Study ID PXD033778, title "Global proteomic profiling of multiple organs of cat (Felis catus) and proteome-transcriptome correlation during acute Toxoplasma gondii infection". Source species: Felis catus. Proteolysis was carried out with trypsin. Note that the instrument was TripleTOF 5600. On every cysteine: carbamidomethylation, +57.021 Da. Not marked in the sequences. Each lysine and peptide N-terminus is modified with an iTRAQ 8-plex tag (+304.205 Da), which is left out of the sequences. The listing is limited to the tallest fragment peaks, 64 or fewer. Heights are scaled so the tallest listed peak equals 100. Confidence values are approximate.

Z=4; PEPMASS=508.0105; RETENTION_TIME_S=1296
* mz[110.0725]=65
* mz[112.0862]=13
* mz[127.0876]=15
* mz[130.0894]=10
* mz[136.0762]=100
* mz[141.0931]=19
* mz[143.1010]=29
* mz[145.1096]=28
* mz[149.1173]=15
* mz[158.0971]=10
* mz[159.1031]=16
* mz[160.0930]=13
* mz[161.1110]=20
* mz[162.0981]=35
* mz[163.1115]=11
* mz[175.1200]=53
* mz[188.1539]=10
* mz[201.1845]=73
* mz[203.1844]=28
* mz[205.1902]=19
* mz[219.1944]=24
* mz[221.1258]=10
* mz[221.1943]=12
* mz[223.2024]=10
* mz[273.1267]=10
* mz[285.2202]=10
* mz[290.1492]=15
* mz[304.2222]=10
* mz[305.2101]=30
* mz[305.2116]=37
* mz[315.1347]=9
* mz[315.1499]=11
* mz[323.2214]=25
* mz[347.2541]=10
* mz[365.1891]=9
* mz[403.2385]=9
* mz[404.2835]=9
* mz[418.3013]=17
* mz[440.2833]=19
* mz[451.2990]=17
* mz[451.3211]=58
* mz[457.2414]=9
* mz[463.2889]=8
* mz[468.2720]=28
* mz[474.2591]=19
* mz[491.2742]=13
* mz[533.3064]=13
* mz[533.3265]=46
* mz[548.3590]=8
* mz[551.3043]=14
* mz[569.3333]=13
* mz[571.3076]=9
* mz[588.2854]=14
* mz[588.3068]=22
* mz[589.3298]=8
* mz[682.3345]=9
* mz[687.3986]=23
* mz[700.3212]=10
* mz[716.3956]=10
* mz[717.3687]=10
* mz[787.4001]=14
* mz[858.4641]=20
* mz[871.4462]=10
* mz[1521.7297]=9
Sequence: YTFAAHM[+15.9949]DGTYK
Confidence: 90%
Lower-ranked matches: none in contention
Molecular formula: C78[13C]14H137N21[15N]2O26S
Monoisotopic mass: 2028.0236 Da
Share of listed intensity explained: 29%
Backbone bonds with an ion: 5 of 11
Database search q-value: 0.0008
From protein: GOLD domain-containing protein (TMED2, A0ABI7ZMR5)
Protein's organism: Felis catus
Neutral mass: 2028.013 Da
Labelled peaks:
136.08,imm Y
110.07,imm H
451.32,y1
305.21,whole tag
468.27,b1
858.46,b5
440.28,a1
290.15,internal FAA
551.30,b2-18
569.33,b2
716.40,b3